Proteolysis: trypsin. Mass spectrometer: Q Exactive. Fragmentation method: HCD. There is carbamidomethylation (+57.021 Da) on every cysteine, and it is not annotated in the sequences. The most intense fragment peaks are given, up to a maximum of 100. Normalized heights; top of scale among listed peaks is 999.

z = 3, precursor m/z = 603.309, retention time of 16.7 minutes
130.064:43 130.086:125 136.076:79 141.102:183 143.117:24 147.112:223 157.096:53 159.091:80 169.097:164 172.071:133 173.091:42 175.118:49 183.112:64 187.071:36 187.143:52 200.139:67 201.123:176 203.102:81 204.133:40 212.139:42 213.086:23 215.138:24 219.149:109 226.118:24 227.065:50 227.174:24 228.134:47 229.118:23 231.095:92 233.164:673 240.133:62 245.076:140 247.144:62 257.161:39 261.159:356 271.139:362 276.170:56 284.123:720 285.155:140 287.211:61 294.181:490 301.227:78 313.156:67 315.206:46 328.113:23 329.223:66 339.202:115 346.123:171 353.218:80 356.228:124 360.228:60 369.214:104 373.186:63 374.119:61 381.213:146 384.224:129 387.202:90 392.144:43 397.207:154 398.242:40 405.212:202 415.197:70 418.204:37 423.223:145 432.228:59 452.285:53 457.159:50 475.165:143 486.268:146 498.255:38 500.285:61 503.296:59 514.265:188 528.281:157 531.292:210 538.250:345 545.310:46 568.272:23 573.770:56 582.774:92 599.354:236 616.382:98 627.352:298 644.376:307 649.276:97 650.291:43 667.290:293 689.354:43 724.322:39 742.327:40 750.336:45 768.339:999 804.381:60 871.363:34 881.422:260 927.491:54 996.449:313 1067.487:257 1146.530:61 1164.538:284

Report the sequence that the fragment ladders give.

With m/z 603.309 and charge 3+, the precursor has a neutral mass of 1806.905 Da.

y ladder, starting at 19.018 for water plus a proton, read from the C-terminus:
y1 147.112: +128.094 = K
y2 294.181: +147.069 = F
y3 423.223: +129.042 = E
y4 538.250: +115.027 = D
y5 667.290: +129.040 = E
y6 768.339: +101.049 = T
y7 881.422: +113.083 = L/I
y8 996.449: +115.027 = D
y9 1067.487: +71.038 = A
y10 1164.538: +97.051 = P
How far from the last y ion to MH+? 643.37 = a gap, not read here

The b series is read from the N-terminus and starts from a proton (1.007):
b2 261.159: +260.152 = possibly F + L/I
b3 360.228: +99.069 = V
b5 531.292: +171.064 = possibly G + N
b6 644.376: +113.084 = L/I
b ion 927.491: +283.115 = possibly P + W

These steps get as far as {260.152}V{171.064}LPADLTEDEFK, leaving the gaps open. Any L could be I.

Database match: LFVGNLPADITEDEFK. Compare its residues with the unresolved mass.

260.152: LF, 260.152 by calculation
171.064: GN, 171.064 by calculation
Peptide mass: 1806.904 Da (calculated).

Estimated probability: 0.99
Labelled peaks: 130.09 (y(1)-NH3), 141.10 (internal PA-CO), 147.11 (y(1)), 157.10 (internal VG), 169.10 (internal PA), 172.07 (internal GN), 187.07 (internal AD), 187.14 (internal IT-CO), 200.14 (internal NL-CO), 201.12 (internal DI-CO), 203.10 (internal TE-CO), 213.09 (internal TE-H2O), 215.14 (internal IT), 219.15 (internal FV-CO), 227.07 (internal ED-H2O), 228.13 (internal NL), 229.12 (internal DI), 231.10 (internal TE), 233.16 (a(2)), 245.08 (internal ED), 247.14 (internal FV), 261.16 (b(2)), 271.14 (internal VGN), 276.17 (y(2)-H2O), 284.12 (internal PAD), 285.16 (internal GNL), 294.18 (y(2)), 328.11 (internal TED-H2O), 346.12 (internal TED), 360.23 (b(3)), 374.12 (internal EDE), 384.22 (internal VGNL), 392.14 (internal DEF), 397.21 (internal LPAD), 405.21 (y(3)-H2O), 423.22 (y(3)), 475.17 (internal TEDE), 498.26 (internal PADIT), 503.30 (a(5)), 514.27 (b(5)-NH3), 531.29 (b(5)), 538.25 (y(4)), 573.77 (y(10)-H2O 2+), 582.77 (y(10) 2+), 616.38 (a(6)), 627.35 (b(6)-NH3), 644.38 (b(6)), 649.28 (y(5)-H2O), 667.29 (y(5)), 750.34 (y(6)-H2O), 768.34 (y(6)), 881.42 (y(7)), 927.49 (b(9)), 996.45 (y(8)), 1067.49 (y(9)), 1146.53 (y(10)-H2O), 1164.54 (y(10))